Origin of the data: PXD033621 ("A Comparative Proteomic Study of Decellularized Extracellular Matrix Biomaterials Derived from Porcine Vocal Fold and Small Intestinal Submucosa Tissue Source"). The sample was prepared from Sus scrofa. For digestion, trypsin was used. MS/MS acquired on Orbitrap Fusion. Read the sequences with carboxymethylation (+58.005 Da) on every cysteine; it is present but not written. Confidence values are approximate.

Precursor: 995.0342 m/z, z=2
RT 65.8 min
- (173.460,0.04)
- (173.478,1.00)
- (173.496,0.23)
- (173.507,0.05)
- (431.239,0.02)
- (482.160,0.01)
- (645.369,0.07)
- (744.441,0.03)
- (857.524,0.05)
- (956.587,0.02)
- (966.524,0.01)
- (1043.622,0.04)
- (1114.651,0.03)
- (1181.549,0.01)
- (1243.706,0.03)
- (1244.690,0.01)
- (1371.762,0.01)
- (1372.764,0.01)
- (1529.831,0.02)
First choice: VVSSSGTQEASVLVTIQQR
Probability correct: 99%
Modified residues: none
Molecular formula: C83H145N25O31
Identified fragments:
431.24,y3
645.37,y5
744.44,y6
857.52,y7
956.59,y8
1043.62,y9
1114.65,y10
1243.71,y11
1371.76,y12
1372.76,y12 M+1
1529.83,y14